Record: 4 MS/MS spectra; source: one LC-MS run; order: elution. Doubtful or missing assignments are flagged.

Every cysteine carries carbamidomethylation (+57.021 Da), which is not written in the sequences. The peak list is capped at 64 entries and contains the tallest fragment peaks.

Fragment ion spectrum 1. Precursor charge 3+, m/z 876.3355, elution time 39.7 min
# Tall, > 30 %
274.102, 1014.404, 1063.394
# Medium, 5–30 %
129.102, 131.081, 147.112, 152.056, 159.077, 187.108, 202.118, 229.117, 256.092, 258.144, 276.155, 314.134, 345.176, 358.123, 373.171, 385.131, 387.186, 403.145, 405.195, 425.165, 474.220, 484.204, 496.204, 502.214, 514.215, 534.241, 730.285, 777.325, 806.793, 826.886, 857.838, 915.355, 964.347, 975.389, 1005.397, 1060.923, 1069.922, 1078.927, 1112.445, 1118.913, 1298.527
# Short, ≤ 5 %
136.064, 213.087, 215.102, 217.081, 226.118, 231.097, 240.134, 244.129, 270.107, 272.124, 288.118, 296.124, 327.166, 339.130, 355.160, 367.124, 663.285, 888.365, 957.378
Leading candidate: TGDVEPTDAESEWHS[Phospho]ENEEEEK (99%)
Order not shown by the fragments: T1-G2, P6-T7, D8-E10, S11-E16
Ion assignments: 129.102 [y1-H2O], 131.081 [a2], 147.112 [y1], 159.077 [b2], 187.108 [internal-DV-CO], 215.102 [internal-DV], 217.081 [internal-TD], 229.117 [internal-VE], 256.092 [b3-H2O], 258.144 [y2-H2O], 270.107 [internal-TDA-H2O], 272.124 [internal-GDV], 274.102 [b3], 276.155 [y2], 288.118 [internal-TDA], 296.124 [internal-PTD-H2O], 314.134 [internal-PTD], 345.176 [a4], 355.160 [b4-H2O], 373.171 [b4], 387.186 [y3-H2O], 403.145 [internal-DAES], 405.195 [y3], 474.220 [a5], 484.204 [b5-H2O], 502.214 [b5], 514.215 [internal-PTDAE], 534.241 [y4], 663.285 [y5], 777.325 [y6], 806.793 [y12++], 857.838 [y14-H3PO4++], 888.365 [y7-H2O], 915.355 [y15-H3PO4++], 964.347 [y15++], 975.389 [y8-H3PO4], 1014.404 [y17-H3PO4++], 1063.394 [y17++], 1078.927 [y18-H3PO4++], 1112.445 [y9-H3PO4], 1118.913 [y18-H2O++], 1298.527 [y10-H3PO4]

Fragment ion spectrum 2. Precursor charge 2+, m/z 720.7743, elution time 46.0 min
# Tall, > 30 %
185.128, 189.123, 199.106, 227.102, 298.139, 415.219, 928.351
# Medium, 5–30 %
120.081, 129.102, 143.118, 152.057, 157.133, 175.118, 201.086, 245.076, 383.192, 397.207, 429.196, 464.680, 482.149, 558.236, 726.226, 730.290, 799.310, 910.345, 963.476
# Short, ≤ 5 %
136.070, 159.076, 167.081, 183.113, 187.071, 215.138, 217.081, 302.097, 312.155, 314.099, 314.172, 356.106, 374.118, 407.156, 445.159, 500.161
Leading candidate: LAEDEGDS[Phospho]EPEAV (99%)
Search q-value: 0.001; Order not shown by the fragments: L1-A2, G6-D7, S8-E9, P10-E11, A12-V13
Ion assignments: 157.133 [a2], 159.076 [internal-EG-CO], 185.128 [b2], 187.071 [internal-EG], 189.123 [y2], 199.106 [internal-EP-CO], 201.086 [internal-AE], 217.081 [internal-ED-CO], 227.102 [internal-EP], 245.076 [internal-ED], 298.139 [internal-PEA], 302.097 [internal-DEG], 314.172 [b3], 356.106 [internal-EDE-H2O], 374.118 [internal-EDE], 397.207 [y4-H2O], 415.219 [y4], 429.196 [b4], 445.159 [internal-AEDE], 558.236 [b5], 730.290 [b7], 799.310 [b8-H3PO4], 928.351 [b9-H3PO4]

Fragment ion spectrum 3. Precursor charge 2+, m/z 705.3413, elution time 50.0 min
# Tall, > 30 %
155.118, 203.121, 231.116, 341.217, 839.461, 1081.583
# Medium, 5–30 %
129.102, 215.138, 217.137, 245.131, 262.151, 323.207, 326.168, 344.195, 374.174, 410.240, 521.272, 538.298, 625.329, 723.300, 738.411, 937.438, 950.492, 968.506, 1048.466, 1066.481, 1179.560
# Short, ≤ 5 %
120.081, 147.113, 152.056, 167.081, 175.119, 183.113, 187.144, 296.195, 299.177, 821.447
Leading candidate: VMLETLSQS[Phospho]PPK (98%)
Order not shown by the fragments: V1-M2, T5-L6, S7-S9
Ion assignments: 129.102 [y1-H2O], 147.113 [y1], 187.144 [internal-TL-CO], 203.121 [a2], 215.138 [internal-TL], 217.137 [internal-ML-CO], 231.116 [b2], 245.131 [internal-ML], 323.207 [y3-H2O], 341.217 [y3], 344.195 [b3], 374.174 [internal-MLE], 410.240 [y4-H3PO4], 538.298 [y5-H3PO4], 625.329 [y6-H3PO4], 723.300 [y6], 738.411 [y7-H3PO4], 839.461 [y8-H3PO4], 937.438 [y8], 968.506 [y9-H3PO4], 1048.466 [y9-H2O], 1066.481 [y9], 1081.583 [y10-H3PO4], 1179.560 [y10]

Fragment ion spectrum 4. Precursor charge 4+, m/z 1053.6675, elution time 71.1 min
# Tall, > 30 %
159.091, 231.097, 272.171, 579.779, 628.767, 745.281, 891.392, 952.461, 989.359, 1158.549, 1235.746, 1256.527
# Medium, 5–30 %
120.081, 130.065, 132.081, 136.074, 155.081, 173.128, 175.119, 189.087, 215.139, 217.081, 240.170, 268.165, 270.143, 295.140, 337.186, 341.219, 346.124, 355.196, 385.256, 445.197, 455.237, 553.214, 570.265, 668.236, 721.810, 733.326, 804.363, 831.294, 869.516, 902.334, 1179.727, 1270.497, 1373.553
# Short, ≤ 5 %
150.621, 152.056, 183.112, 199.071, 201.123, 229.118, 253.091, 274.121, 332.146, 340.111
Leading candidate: DTFEHDPSESIDEFNKSS[Phospho]ATS[Phospho]GDIWPGLSAYDNS[Phospho]PR (10%); alternatively DTFEHDPSESIDEFNKS[Phospho]S[Phospho]ATSGDIWPGLSAYDNS[Phospho]PR (10%); alternatively DTFEHDPSESIDEFNKS[Phospho]SATS[Phospho]GDIWPGLSAYDNS[Phospho]PR (10%); alternatively DTFEHDPSES[Phospho]IDEFNKSSATS[Phospho]GDIWPGLSAYDNS[Phospho]PR (5%); alternatively other (65%)
Ion assignments for the first candidate: 120.081 [F immonium], 136.074 [Y immonium], 155.081 [internal-PG], 159.091 [W immonium], 173.128 [internal-SI-CO], 175.119 [y1], 183.112 [internal-SI-H2O], 189.087 [a2], 199.071 [b2-H2O], 201.123 [internal-SI], 217.081 [b2], 229.118 [internal-ID], 253.091 [internal-HD], 268.165 [internal-PGL], 272.171 [y2], 355.196 [internal-PGLS], 455.237 [y4-H3PO4], 553.214 [y4], 570.265 [y5-H3PO4], 579.779 [y11-H3PO4++], 628.767 [y11++], 668.236 [y5], 721.810 [y12++], 733.326 [y6-H3PO4], 745.281 [b6], 804.363 [y7-H3PO4], 831.294 [y6], 891.392 [y8-H3PO4], 902.334 [y7], 989.359 [y8], 1158.549 [y11-H3PO4], 1256.527 [y11], 1373.553 [b12]

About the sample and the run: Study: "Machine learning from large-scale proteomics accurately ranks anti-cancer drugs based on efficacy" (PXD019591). The origin of the sample is Homo sapiens. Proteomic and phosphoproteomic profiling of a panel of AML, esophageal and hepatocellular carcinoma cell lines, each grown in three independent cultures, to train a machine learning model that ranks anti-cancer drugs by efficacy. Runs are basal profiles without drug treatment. Experimental condition: material: cancer cell line. The digest was prepared with trypsin. For these measurements the instrument was Q Exactive Plus.